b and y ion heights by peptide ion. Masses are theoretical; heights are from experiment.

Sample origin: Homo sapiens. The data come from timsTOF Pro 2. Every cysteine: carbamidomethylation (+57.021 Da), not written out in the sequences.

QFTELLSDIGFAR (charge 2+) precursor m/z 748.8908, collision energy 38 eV
-----
(276.134 43) b2
(377.182 37) b3
(393.224 37) y3
(450.246 31) y4
(506.225 20) b4
(563.330 47) y5
(619.309 29) b5
(678.357 38) y6
(732.393 22) b6
(765.389 11) y7
(878.473 100) y8
(991.557 21) y9
(1120.600 26) y10
(1221.647 47) y11
(1368.716 10) y12
-----

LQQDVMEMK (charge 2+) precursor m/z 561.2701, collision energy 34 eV
-----
(407.196 100) y3
(538.236 58) y4
(637.305 56) y5
(752.332 24) y6
(880.390 22) y7
(1008.449 59) y8
-----

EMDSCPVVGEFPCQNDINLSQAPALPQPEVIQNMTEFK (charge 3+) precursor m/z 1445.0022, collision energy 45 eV
-----
(423.224 50) y3
(463.149 61) b4
(623.180 44) b5
(655.312 41) y5
(769.355 100) y6
(780.890 39) y13^2+
(819.301 56) b7
(837.432 45) y14^2+
(897.413 22) y7
(918.370 58) b8
(921.477 79) y16^2+
(1010.498 38) y8
(1104.434 38) b10
(1251.502 56) b11
(1335.661 39) y11
(1560.773 29) y13
-----

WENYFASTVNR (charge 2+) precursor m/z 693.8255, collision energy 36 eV
-----
(388.230 50) y3
(430.172 84) b3
(489.278 26) y4
(576.310 69) y5
(593.235 59) b4
(647.347 100) y6
(794.416 50) y7
(811.341 61) b6
(957.479 41) y8
(1071.522 12) y9
(1212.532 34) b10
-----

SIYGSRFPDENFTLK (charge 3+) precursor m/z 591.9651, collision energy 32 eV
-----
(361.245 32) y3
(508.313 25) y4
(633.828 40) y10^2+
(677.344 16) y11^2+
(705.854 38) y12^2+
(751.398 32) y6
(787.386 100) y13^2+
(866.425 24) y7
(963.478 25) y8
(1023.489 18) b9
-----

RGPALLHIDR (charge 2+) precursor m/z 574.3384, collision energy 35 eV
-----
(495.304 51) b5
(540.289 77) y4
(653.373 100) y5
(766.457 29) y6
(837.494 78) y7
(934.547 34) y8
-----

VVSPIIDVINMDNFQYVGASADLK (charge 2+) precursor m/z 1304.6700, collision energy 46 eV
-----
(446.261 73) y4
(496.313 53) b5
(533.293 84) y5
(609.397 58) b6
(661.352 100) y7
(724.424 98) b7
(760.420 64) y8
(823.492 26) b8
(923.483 62) y9
(936.576 58) b9
(1050.619 11) b10
(1051.542 51) y10
(1181.660 15) b11
(1296.687 72) b12
-----

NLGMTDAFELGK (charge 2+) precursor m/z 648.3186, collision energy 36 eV
-----
(228.134 97) b2
(285.156 76) b3
(317.218 95) y3
(446.261 95) y4
(593.329 75) y5
(664.366 25) y6
(779.393 55) y7
(880.441 63) y8
(1011.482 100) y9
(1068.503 51) y10
(1181.587 43) y11
-----

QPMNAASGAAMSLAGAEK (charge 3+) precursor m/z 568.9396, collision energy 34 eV
-----
(475.251 100) y5
(542.239 81) b5
(588.335 75) y6
(613.276 96) b6
(828.367 88) b9
(877.445 84) y9
-----

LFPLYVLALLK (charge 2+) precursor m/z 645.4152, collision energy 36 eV
-----
(260.197 100) y2
(373.281 74) y3
(444.318 83) y4
(557.402 79) y5
(656.471 100) y6
(819.534 98) y7
(932.618 92) y8
(1029.671 65) y9
(1030.634 85) b9
-----

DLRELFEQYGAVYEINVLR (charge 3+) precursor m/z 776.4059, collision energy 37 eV
-----
(501.314 28) y4
(516.261 100) b8^2+
(627.346 70) b5
(648.851 46) y11^2+
(743.441 34) y6
(774.414 42) b6
(903.457 54) b7
(906.504 65) y7
(1031.516 47) b8
(1076.610 21) y9
(1133.631 26) y10
(1194.579 7) b9
(1296.695 38) y11
(1322.638 52) b11
(1421.706 10) b12
-----

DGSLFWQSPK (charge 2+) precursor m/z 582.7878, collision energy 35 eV
-----
(244.166 57) y2
(260.088 91) b3
(331.198 77) y3
(459.256 39) y4
(520.240 28) b5
(645.336 41) y5
(792.404 100) y6
(905.488 27) y7
-----